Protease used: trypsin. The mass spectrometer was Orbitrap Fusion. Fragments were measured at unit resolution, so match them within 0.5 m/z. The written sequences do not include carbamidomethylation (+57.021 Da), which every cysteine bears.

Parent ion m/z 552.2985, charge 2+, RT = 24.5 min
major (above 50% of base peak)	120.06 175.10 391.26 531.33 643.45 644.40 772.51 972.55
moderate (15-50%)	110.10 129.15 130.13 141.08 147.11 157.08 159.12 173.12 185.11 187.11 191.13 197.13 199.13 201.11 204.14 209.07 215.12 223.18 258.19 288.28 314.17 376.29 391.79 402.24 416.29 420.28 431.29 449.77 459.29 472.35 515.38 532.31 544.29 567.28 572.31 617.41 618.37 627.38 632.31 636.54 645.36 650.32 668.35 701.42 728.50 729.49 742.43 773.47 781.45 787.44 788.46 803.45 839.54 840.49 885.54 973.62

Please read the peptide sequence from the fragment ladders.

Given a precursor m/z of 552.2985 and a charge of 2+, the neutral mass equals 1102.582 Da.

Stepping through the y ions from the C-terminus, beginning from water plus a proton (19.018):
y1 175.10: +156.08 = R
y2 288.28: +113.18 = L/I
y3 416.29: +128.01 = K/Q
y4 515.38: +99.09 = V
y5 643.45: +128.07 = K/Q
y6 772.51: +129.06 = E
y7 885.54: +113.03 = L/I
y8 972.55: +87.01 = S
From the last y ion to the intact peptide (MH+): 131.04 = M

Matched to MSLEQVQLR, 1102.580 Da calc. Telling L from I or K from Q takes more than these masses.

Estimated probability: 0.99
Assignments: 157.08 -> y1-H2O; 175.10 -> y1; 191.13 -> a2; 201.11 -> b2-H2O; 258.19 -> y4^2+; 288.28 -> y2; 314.17 -> b3-H2O; 416.29 -> y3; 515.38 -> y4; 572.31 -> b5-NH3; 643.45 -> y5; 772.51 -> y6; 773.47 -> y6 M+1; 885.54 -> y7; 972.55 -> y8; 973.62 -> y8 M+1